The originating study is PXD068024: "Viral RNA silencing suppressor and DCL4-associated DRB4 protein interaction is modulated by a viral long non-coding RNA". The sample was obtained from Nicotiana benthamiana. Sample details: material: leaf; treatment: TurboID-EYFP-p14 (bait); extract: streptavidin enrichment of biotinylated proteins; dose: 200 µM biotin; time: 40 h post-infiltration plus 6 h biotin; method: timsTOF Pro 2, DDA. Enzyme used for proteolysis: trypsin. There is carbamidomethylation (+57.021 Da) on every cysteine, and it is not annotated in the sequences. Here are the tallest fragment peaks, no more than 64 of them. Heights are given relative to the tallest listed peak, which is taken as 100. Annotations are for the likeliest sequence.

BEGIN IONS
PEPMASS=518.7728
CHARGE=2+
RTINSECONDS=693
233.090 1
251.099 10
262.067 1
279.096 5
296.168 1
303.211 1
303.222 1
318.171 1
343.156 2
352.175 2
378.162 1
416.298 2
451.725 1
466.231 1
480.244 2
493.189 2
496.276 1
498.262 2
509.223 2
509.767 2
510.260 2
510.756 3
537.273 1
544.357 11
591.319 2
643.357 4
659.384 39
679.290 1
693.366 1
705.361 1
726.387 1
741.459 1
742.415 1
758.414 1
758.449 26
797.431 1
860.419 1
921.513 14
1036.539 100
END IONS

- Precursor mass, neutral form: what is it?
  1035.531 Da, obtained as 2 × (m/z − 1.00728).

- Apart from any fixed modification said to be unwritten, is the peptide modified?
  No, none to report.

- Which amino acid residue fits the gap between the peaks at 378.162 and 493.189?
  A gap of 115.027 fits aspartate (D), residue mass 115.027.

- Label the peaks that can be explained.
  251.099 -> a2; 279.096 -> b2; 303.211 -> y2; 378.162 -> b3; 416.298 -> y3; 493.189 -> b4; 509.767 -> precursor-H2O^2+; 510.260 -> precursor-NH3^2+; 544.357 -> y4; 659.384 -> y5; 758.449 -> y6; 921.513 -> y7; 1036.539 -> precursor

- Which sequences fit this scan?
  DYVDQLKR [high, 99%]

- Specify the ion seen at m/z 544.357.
  For m/z 544.357, the assignment is y4: the last 4 residues (QLKR), charge 1+.

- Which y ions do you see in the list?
  y2, y3, y4, y5, y6 and y7.

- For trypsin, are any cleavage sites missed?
  Missed sites: 1, after K7.

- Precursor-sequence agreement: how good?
  That is an error of -3.7 ppm, since the calculated m/z is 518.7747.